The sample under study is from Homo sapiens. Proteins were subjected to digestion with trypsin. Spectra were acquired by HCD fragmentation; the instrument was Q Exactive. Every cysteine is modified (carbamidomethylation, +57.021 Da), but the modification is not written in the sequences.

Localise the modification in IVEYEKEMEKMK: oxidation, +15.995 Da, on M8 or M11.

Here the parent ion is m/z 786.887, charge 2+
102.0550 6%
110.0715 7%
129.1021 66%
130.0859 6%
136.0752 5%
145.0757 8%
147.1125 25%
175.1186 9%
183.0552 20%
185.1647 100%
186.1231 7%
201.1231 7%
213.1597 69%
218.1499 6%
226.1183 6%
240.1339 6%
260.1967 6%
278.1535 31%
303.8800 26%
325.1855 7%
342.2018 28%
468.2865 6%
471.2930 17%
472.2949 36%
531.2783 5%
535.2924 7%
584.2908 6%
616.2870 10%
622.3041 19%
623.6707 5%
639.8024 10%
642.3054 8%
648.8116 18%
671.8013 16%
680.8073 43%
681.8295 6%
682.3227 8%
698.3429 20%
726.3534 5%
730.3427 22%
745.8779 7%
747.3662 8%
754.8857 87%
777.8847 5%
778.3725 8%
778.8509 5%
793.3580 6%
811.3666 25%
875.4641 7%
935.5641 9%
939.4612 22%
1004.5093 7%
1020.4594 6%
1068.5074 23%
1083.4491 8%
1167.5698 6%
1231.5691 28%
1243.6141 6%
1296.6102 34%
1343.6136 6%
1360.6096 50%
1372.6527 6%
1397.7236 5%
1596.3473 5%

y2 at 278.1535 and y4 at 535.2924: consistent with M8, not with M11. Site = M8; peptide = IVEYEKEM(ox)EKMK.

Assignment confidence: secure, 99%
Assignments:
immonium E	102.0550
y1-H2O	129.1021
y1-NH3	130.0859
immonium Y	136.0752
y1	147.1125
a2	185.1647
b2	213.1597
y2	278.1535
b3	342.2018
y4	535.2924
y9-CH4SO²⁺	584.2908
y9²⁺	616.2870
b10-NH3²⁺	639.8024
y10-CH4SO²⁺	648.8116
y10-H2O²⁺	671.8013
y10²⁺	680.8073
y5	682.3227
y11-CH4SO²⁺	698.3429
y11²⁺	730.3427
y6-CH4SO	747.3662
precursor-CH4SO²⁺	754.8857
precursor-H2O²⁺	777.8847
precursor-NH3²⁺	778.3725
y6-H2O	793.3580
y6	811.3666
y7-CH4SO	875.4641
y7	939.4612
y8-CH4SO	1004.5093
b8-H2O	1020.4594
y8	1068.5074
y9-CH4SO	1167.5698
y9	1231.5691
y10-CH4SO	1296.6102
y10	1360.6096